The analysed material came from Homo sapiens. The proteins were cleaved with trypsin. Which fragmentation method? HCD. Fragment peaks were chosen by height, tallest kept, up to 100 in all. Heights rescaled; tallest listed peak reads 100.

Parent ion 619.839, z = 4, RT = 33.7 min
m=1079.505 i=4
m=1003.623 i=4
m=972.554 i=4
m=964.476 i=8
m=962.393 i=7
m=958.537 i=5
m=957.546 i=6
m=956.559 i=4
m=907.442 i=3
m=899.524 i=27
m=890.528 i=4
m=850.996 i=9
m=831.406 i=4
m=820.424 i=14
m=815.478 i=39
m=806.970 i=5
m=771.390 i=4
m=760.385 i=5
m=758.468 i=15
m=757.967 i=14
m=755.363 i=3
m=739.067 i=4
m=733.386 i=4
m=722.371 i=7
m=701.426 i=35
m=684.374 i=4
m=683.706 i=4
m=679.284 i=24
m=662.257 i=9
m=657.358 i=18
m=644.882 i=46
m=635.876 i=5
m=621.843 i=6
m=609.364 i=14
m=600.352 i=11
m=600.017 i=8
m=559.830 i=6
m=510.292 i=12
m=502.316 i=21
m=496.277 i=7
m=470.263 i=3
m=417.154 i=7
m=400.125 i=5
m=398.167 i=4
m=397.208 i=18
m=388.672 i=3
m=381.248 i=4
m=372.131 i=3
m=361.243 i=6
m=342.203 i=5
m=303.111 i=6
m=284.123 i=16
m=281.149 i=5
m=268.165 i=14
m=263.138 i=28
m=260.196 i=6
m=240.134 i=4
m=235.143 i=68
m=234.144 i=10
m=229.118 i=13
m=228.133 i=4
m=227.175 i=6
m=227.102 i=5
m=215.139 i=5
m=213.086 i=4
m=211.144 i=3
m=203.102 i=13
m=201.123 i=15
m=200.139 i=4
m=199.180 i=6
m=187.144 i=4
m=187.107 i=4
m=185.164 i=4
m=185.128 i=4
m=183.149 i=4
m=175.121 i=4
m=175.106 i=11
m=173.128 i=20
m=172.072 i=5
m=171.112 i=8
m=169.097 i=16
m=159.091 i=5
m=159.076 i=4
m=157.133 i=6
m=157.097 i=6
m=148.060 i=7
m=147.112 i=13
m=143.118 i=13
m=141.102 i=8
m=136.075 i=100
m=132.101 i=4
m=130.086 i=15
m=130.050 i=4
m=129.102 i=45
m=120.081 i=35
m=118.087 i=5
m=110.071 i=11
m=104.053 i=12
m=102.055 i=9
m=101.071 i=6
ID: YVMGNNPADLLAVDSRTGKLTLK [99%]
Formula: C108H182N30O34S | Bonds covered: 13 of 22 | Protein match: Desmoglein-1 (DSG1, Q02413) | Residues: 423-445 | Species: Homo sapiens | Order taken from the database: Y1-V2, M3-N6, S15-L20
Labelled peaks: 136.075 = imm. Y | 235.143 = a2 | 644.882 = y12++ | 129.102 = y1-H2O | 815.478 = y15++ | 701.426 = y13++ | 263.138 = b2 | 899.524 = y17++ | 679.284 = b6 | 502.316 = y9++ | 397.208 = internal PADL | 284.123 = internal PAD | 169.097 = internal PA | 201.123 = internal DL-CO | 758.468 = y14++ isotope | 130.086 = y1-NH3 | 609.364 = y11++ | 757.967 = y14++ | 147.112 = y1 | 143.118 = internal AV-CO | 229.118 = internal DL | 510.292 = internal PADLL | 104.053 = imm. M | 600.352 = y11-H2O++ | 850.996 = y16++ | 662.257 = b6-NH3 | 171.112 = internal AV | 141.102 = internal PA-CO | 600.017 = y17+++ | 417.154 = internal MGNN | 962.393 = b9 | 157.133 = internal LA-CO | 559.830 = y10++ | 260.196 = y2 | 361.243 = y3 | 199.180 = internal LL-CO | 303.111 = internal MGN | 227.175 = internal LL | 215.139 = internal LT | 635.876 = y12-H2O++ | 806.970 = y15-NH3++ | 342.203 = internal DLL | 172.072 = internal GN | 185.128 = internal LA | 187.144 = internal LT-CO | 1003.623 = y9 | 398.167 = internal NPAD | 159.076 = internal TG